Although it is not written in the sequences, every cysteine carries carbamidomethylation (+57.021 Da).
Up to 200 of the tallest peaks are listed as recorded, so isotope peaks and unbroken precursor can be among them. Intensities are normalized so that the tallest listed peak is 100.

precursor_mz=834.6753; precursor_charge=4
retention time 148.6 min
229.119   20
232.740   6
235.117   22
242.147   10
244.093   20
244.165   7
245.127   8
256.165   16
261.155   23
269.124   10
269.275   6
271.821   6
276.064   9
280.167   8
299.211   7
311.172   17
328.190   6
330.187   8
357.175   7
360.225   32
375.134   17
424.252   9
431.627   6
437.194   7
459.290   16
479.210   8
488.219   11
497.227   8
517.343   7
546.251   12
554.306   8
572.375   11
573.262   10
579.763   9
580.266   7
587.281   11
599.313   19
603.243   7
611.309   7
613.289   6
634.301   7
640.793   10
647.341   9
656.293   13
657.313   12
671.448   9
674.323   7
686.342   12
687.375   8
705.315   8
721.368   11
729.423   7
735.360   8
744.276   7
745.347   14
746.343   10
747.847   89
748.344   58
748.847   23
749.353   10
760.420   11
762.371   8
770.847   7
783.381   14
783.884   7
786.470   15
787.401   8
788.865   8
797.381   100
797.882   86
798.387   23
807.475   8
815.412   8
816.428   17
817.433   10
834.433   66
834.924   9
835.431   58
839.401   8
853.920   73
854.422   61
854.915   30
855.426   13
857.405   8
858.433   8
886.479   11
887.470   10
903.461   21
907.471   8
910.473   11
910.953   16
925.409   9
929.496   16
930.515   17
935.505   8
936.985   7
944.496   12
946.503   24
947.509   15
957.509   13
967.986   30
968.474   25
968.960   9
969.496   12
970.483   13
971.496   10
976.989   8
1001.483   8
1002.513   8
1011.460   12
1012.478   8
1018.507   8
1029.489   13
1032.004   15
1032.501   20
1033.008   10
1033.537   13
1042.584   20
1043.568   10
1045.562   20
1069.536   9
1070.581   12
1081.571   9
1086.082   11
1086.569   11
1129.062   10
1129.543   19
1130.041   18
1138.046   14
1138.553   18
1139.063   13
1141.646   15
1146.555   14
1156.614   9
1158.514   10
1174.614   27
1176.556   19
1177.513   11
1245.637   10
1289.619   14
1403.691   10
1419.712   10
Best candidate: ALAAHDDDDRTVVDVLIDQVEVCDVLVVNK
Confidence: 0.99
Calculated mass: 3334.6715 Da
Error: +0.2 ppm
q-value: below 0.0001
Assigned peaks: 797.381 [b(15)++], 747.847 [b(14)++], 797.882 [b(15)++ isotope], 853.920 [b(16)++], 854.422 [b(16)++ isotope], 748.344 [b(14)++ isotope], 360.225 [y(3)], 967.986 [b(18)++], 1174.614 [y(10)], 946.503 [y(8)], 261.155 [y(2)], 798.387 [b(15)++ 2nd isotope], 748.847 [b(14)++ 2nd isotope], 1045.562 [y(9)], 1032.501 [b(19)++ isotope], 375.134 [int. VCD], 459.290 [y(4)], 256.165 [b(3)], 786.470 [y(7)], 1032.004 [b(19)++], 947.509 [y(8) isotope], 721.368 [b(20)+++], 572.375 [y(5)], 910.473 [b(17)++], 488.219 [int. VEVC], 1033.008 [b(19)++ 2nd isotope], 640.793 [b(12)++], 749.353 [b(14)++ 3rd isotope], 1156.614 [y(10)-H2O], 671.448 [y(6)], 788.865 [b(15)-NH3++], 357.175 [int. IDQ]

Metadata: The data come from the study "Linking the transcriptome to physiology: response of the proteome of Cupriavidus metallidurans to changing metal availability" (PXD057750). Species: Cupriavidus metallidurans CH34. Sample conditions: medium: Tris-buffered mineral salt medium with sodium gluconate. The digesting enzyme was trypsin. Fragment spectra were generated by HCD and measured on Orbitrap Exploris 480.